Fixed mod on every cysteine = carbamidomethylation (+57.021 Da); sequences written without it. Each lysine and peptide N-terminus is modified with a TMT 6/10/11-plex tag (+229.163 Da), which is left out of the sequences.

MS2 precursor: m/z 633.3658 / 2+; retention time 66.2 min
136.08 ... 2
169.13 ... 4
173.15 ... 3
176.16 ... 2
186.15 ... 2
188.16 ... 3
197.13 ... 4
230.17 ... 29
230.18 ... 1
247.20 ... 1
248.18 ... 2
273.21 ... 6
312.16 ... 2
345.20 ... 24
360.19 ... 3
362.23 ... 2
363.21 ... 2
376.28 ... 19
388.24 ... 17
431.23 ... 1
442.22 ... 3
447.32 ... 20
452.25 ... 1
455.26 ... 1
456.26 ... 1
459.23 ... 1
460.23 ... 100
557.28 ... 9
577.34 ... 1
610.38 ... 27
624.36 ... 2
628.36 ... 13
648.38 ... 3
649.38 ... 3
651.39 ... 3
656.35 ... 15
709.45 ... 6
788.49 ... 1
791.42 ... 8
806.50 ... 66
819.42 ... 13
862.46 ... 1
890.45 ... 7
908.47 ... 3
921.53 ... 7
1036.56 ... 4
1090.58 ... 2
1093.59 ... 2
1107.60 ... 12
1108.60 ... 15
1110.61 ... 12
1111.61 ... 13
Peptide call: DDPVYAK [99%]
Elemental formula: C52[13C]8H94N10[15N]2O17 | Error: +8.0 ppm | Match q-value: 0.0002 | Protein: Cysteine-rich domain-containing protein (Dhaf_3259, B8G1M5) | Location: 93-99 | Organism: Desulfitobacterium hafniense | Precursor neutral mass: 1264.717 Da | Residues the ladder does not order: none
Peak labels:
136.08 → Imm-Y
169.13 → int. PV-CO
197.13 → int. PV
230.17 → cleaved tag
312.16 → int. DPV
345.20 → b1
360.19 → int. PVY
376.28 → y1
431.23 → int. PVYA
442.22 → b2-H2O
447.32 → y2
460.23 → b2
557.28 → b3
610.38 → y3
624.36 → prec-H2O^2+
628.36 → a4
656.35 → b4
709.45 → y4
791.42 → a5
806.50 → y5
819.42 → b5
862.46 → a6
890.45 → b6
921.53 → y6

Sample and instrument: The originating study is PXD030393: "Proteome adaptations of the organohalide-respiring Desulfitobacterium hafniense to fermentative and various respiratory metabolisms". The sample under study is from Desulfitobacterium hafniense DCB-2. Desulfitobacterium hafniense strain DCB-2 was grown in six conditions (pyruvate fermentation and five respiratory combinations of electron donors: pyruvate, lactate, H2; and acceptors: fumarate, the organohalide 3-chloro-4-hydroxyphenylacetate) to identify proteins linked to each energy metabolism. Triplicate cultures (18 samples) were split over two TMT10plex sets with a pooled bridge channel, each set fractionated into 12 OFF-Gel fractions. Experimental condition: strain: DCB-2; material: cells; extract: OFF-Gel peptide fraction; fraction: 01. Proteins were digested with trypsin. Instrument used: Orbitrap Fusion Lumos. Fragmentation used: HCD.